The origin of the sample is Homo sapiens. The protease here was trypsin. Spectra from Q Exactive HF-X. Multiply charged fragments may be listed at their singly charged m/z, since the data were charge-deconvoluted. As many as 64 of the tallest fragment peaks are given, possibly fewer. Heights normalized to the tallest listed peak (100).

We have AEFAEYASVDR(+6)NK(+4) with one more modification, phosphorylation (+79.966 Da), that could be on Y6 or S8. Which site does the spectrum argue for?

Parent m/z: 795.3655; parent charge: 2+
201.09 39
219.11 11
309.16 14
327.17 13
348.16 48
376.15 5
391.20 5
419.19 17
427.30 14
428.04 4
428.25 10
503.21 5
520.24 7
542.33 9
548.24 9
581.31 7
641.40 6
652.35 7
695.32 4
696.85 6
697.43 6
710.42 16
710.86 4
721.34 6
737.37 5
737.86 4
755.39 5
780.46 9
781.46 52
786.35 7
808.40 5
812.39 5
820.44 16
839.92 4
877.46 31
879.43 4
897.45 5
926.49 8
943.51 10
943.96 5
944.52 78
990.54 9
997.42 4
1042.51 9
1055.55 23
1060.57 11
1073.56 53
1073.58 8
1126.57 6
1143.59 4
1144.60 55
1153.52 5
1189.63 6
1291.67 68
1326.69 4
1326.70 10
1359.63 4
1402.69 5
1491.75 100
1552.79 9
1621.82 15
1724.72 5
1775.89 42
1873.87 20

Localized to S8: AEFAEYAS(ph)VDR(+6)NK(+4). Judged by y6 at 808.40 and y7 at 879.43, the fit is to S8 and not to Y6.

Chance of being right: 0.99
Peak labels: y3 +R(+6)NK(+4) 427.30, y4 +D 542.33, y5 +V 641.40, y6 +S(ph) 808.40, y7 +A 879.43, y11 2+ 695.32, b2 +AE 201.09, b3 +F 348.16, b4 +A 419.19, y6-H3PO4 710.42, y7-H3PO4 781.46, y8-H3PO4 944.52, y9-H3PO4 1073.56, y10-H3PO4 1144.60, y11-H3PO4 1291.67, y12-H3PO4 2+ 710.86, a4 391.20, internal FA 219.11